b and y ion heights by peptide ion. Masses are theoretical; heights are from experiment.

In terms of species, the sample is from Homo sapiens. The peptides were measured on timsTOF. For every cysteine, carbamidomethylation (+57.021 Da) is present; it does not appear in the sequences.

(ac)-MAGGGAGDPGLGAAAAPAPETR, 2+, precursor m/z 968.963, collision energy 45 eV
416.160	1000 b5,
487.197	587 b6,
544.218	361 b7,
756.298	220 b9,
1393.707	262 y15,
1450.729	289 y16,
1521.766	144 y17

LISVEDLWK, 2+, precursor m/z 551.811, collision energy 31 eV
333.192	365 y2,
446.276	720 y3,
561.303	644 y4,
657.345	585 b6,
690.346	1000 y5,
789.414	390 y6,
876.446	848 y7,
989.530	373 y8

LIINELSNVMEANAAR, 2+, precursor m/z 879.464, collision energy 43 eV
317.193	647 y3,
431.236	941 y4,
631.316	600 y6,
762.356	953 y7,
861.425	553 y8,
897.504	729 b8,
975.468	235 y9,
996.572	741 b9,
1062.500	1000 y10,
1175.584	518 y11

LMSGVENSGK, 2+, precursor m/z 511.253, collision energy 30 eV
389.185	1000 b4,
633.320	374 y6,
690.342	464 y7,
731.339	330 b7,
777.374	302 y8,
818.371	486 b8

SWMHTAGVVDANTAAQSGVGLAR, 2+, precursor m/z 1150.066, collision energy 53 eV
542.218	1000 b4,
771.324	809 b7,
787.442	691 y8,
929.516	603 y10,
969.461	662 b9

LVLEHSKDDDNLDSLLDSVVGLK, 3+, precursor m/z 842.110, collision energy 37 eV
416.287	67 y4,
455.286	665 b4,
519.267	342 b9(2+),
576.780	378 b10(2+),
592.345	1000 b5,
602.387	457 y6,
629.866	896 y12(2+),
633.802	537 b11(2+),
690.344	360 b12(2+),
717.414	573 y7,
747.857	744 b13(2+),
791.373	732 b14(2+),
830.498	256 y8,
847.915	274 b15(2+),
904.457	427 b16(2+),
943.582	482 y9,
961.971	506 b17(2+),
1030.614	219 y10,
1035.521	305 y19(2+),
1037.526	238 b9,
1145.641	287 y11,
1152.553	488 b10,
1156.584	354 y21(2+)

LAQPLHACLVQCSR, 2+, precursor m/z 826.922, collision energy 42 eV
410.240	740 b4,
523.324	300 b5,
550.240	610 y4,
660.383	590 b6,
762.393	1000 y6,
922.423	630 y7,
993.460	860 y8,
1340.656	410 y11

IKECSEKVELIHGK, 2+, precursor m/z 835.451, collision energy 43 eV
341.193	854 y3,
454.277	880 y4,
531.260	867 b4,
567.361	827 y5,
696.404	854 y6,
747.334	667 b6,
795.472	827 y7,
923.567	680 y8,
974.498	1000 b8,
1103.540	933 b9,
1139.642	800 y10

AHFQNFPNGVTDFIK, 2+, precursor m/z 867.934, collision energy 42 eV
356.172	1000 b3,
484.230	758 b4,
522.292	596 y4,
598.273	838 b5,
623.340	252 y5,
745.342	808 b6,
779.430	465 y7,
842.394	444 b7,
990.525	929 y9,
1013.459	838 b9

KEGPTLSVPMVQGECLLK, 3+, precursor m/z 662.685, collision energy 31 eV
587.802	689 y10(2+),
626.351	181 b6,
719.376	655 y6,
812.451	1000 b8,
847.434	586 y7,
946.503	698 y8,
1040.544	466 b10

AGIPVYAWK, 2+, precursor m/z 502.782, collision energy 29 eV
333.192	251 y2,
404.229	138 y3,
567.293	836 y4,
666.361	241 y5,
763.414	1000 y6,
876.498	167 y7,
933.519	272 y8

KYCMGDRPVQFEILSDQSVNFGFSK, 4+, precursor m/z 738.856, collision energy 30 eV
438.235	62 y4,
443.227	309 y8(2+),
507.256	759 y9(2+),
583.237	407 b4,
585.303	821 y5,
608.286	148 y11(2+),
618.287	846 b10(2+),
699.346	451 y6,
755.285	62 b6,
756.342	741 b12(2+),
798.414	488 y7,
812.884	1000 b13(2+),
885.446	512 y8,
912.942	315 b15(2+),
970.456	426 b16(2+),
1013.505	302 y9,
1034.485	481 b17(2+),
1215.564	401 y11